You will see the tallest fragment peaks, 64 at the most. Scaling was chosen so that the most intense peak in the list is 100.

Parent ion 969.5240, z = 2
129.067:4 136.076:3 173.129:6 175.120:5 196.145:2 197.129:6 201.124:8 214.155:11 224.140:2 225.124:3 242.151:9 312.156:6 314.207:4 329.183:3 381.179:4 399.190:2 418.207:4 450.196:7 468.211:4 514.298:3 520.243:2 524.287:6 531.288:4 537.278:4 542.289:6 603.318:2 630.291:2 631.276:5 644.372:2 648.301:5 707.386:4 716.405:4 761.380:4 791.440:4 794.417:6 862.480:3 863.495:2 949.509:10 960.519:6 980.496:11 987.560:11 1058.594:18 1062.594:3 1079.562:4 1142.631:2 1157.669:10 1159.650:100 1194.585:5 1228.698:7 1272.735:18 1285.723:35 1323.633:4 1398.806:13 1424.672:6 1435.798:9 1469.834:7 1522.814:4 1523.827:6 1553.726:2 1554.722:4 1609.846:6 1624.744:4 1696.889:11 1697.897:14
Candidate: QLSSSYLPISAFLINER
ID confidence: 0.99
Other possibilities: n/a
Chemical formula: C88H140N22O27
Calculated mass: 1937.0258 Da
Precursor error: +3.9 ppm
Share of listed intensity explained: 56%
Cleavages seen: 14 of 16
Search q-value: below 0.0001
Measured neutral mass: 1937.033 Da
Stretches of unproven order: Q1-L2, N15-E16
Assigned peaks: Imm-Y (136.076), int. LS-CO (173.129), y1 (175.120), int. LS (201.124), a2 (214.155), b2-H2O (224.140), b2-NH3 (225.124), b2 (242.151), b3-NH3 (312.156), b3 (329.183), b4-NH3 (399.190), y3 (418.207), y4 (531.288), y5 (644.372), b6-H2O (648.301), b7-H2O (761.380), y6 (791.440), y7 (862.480), y8 (949.509), parent-H2O²⁺ (960.519), y9 (1062.594), y10-NH3 (1142.631), y10 (1159.650), y11 (1272.735), y12 (1435.798), y13 (1522.814), y13 M+1 (1523.827), y14 (1609.846), y15 (1696.889), y15 M+1 (1697.897)

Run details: Taxonomy: Brucella abortus. Experimental condition: strain: 104-M; material: cells. Protein cleavage by trypsin. For these measurements the instrument was Q Exactive.